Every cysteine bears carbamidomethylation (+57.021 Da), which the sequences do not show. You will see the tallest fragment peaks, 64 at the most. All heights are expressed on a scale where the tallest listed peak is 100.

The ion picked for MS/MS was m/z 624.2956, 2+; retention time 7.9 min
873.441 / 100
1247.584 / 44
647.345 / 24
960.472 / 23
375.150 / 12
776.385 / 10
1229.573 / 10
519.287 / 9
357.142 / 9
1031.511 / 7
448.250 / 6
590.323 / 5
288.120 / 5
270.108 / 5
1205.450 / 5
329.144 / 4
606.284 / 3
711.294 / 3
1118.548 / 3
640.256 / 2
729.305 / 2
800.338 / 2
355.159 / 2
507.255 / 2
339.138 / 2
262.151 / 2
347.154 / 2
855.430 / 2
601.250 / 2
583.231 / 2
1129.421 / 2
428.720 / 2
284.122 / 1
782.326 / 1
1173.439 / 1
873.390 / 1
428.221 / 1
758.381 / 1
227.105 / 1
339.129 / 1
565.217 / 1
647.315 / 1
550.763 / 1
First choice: ESASPEGAASVSR
P(correct): 0.99
Alternatives: none
Calculated monoisotopic mass: 1246.5790 Da; Error: -1.9 ppm; Explained intensity: 91%; Backbone bonds with an ion: 10 of 12; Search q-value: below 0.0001; Taxon: Akkermansia muciniphila; Order taken from the database: S10-V11, S12-R13
Fragment annotation: y2 262.151, b3-18 270.108, PEG internal 284.122, b3 288.120, EGAA internal 329.144, a4 347.154, PEGA internal 355.159, b4-18 357.142, b4 375.150, y9-18(2+) 428.221, y4 448.250, y11-18(2+) 507.255, y5 519.287, y12-18(2+) 550.763, b6-18 583.231, y6 590.323, b6 601.250, b7-18 640.256, y7 647.345, b8-18 711.294, b8 729.305, y8-18 758.381, y8 776.385, b9-18 782.326, b9 800.338, y9-18 855.430, y9 873.441, y10 960.472, y11 1031.511, y12 1118.548, p 1247.584

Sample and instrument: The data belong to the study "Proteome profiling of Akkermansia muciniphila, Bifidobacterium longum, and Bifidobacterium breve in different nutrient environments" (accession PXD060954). The biological source of the sample is Akkermansia muciniphila ATCC BAA-835. Sample details: strain: ATCC BAA-835; treatment: monoculture; medium: BHI base medium; material: cell pellet; time: 24 h. Digestion protease: trypsin. Instrument of acquisition: timsTOF Pro.